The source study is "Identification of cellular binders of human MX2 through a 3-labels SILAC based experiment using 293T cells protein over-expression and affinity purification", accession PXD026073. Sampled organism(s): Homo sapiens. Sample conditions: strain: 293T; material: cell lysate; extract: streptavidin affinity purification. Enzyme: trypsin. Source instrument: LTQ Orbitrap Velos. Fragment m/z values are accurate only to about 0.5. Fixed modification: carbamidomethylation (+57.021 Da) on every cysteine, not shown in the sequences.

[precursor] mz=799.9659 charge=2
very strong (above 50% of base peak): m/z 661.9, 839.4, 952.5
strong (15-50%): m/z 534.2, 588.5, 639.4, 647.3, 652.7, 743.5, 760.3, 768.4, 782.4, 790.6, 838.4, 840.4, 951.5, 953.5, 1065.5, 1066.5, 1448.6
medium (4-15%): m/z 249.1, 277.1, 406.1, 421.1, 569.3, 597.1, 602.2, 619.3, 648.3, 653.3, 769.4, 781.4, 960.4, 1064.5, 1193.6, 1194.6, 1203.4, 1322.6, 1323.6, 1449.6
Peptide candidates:
#1 LYEQILAENEK(+4)LK(+4) (confident)
Mods: a SILAC label on K11 and a SILAC label on K13
Chemical formula: C72H111[2H]8N17O23
Monoisotopic mass: 1597.9167 Da
Error: +0.3 ppm
Backbone bonds with an ion: 10 of 12
Taxon: Homo sapiens
Assignments:
y8 952.5
y7 839.4
y11^2 661.9
y8 13C 953.5
y9 1065.5
y7 13C 840.4
b5 647.3
y6 768.4
y12^2 743.5
y5 639.4
b4 534.2
b6 760.3
y9 13C 1066.5
b12 1448.6
y10 1193.6
y6 13C 769.4
a5 619.3
b5 13C 648.3
b12 13C 1449.6
y11 1322.6
y10 13C 1194.6
y11 13C 1323.6
b3 406.1
b10 1203.4
b8 960.4
b2 277.1
a2 249.1